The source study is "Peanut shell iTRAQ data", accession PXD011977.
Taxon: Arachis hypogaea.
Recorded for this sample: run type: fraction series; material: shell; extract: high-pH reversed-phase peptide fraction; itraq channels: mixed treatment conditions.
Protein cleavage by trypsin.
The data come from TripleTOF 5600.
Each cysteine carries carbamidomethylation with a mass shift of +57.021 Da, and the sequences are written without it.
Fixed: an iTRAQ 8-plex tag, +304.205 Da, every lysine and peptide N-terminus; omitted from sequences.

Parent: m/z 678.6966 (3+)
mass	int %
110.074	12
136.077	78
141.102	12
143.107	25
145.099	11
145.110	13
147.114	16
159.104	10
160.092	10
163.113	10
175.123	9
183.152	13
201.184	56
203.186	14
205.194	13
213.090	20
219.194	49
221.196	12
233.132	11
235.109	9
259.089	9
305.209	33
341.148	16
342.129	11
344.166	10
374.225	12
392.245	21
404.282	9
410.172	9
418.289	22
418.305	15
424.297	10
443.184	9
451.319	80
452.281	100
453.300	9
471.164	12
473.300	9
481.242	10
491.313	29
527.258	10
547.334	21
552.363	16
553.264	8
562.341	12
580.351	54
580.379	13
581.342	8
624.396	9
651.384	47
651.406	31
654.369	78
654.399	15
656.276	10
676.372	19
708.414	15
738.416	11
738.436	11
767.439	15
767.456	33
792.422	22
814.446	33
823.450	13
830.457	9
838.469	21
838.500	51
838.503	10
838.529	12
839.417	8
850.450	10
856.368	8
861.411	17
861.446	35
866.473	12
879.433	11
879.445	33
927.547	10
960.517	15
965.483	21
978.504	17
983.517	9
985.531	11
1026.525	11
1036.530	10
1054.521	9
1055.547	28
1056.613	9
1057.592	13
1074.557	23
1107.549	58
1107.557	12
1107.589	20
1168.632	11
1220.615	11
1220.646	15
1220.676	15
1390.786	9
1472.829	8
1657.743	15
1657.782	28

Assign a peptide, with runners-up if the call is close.
* FPENSVELYAEK [very high]

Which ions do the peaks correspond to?
  136.077 Y immonium
  341.148 internal PEN
  451.319 y1
  452.281 b1
  562.341 y2-H2O
  580.351 y2
  651.406 y3
  792.422 b4
  814.446 y4
  861.446 b5-H2O
  879.445 b5
  927.547 y5
  960.517 b6-H2O
  978.504 b6
  1107.557 b7
  1220.646 b8
Likely interfering peptide: SVYLAFAPDEEIGGHDGAEK, charge 4, m/z 679.10; its peaks: b2 491.313, y4 708.414, b4 767.456, y5 823.450, b5 838.500